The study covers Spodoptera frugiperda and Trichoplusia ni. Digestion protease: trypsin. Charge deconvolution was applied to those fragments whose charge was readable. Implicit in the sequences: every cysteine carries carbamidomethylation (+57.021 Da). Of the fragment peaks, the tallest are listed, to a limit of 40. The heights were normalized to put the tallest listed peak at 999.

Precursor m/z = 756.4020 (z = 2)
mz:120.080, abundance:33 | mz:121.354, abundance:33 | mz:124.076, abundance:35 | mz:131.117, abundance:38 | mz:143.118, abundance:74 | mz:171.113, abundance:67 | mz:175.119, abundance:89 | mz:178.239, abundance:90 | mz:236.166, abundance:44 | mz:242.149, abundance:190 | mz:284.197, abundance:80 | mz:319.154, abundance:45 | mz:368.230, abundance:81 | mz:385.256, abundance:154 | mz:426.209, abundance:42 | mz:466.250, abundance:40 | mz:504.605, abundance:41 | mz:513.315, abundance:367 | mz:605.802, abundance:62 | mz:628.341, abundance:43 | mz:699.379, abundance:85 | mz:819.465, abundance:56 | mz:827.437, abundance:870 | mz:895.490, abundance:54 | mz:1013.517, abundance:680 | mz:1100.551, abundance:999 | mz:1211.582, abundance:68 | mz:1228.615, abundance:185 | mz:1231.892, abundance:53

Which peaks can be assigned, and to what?
* 143.118 = a2
* 171.113 = b2
* 175.119 = y1
* 242.149 = LQ internal
* 284.197 = b3
* 368.230 = y3-NH3
* 385.256 = y3
* 513.315 = y5
* 605.802 = y12-H2O++
* 628.341 = y6
* 699.379 = y7
* 827.437 = y9
* 1013.517 = y10
* 1100.551 = y11
* 1211.582 = y12-NH3
* 1228.615 = y12

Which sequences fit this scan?
GLLQSWAGADGAPLR [0.99]

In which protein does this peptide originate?
Prolactin regulatory element-binding protein (LOC113501550, A0A7E5WDP1, Trichoplusia ni), residues 290 to 304.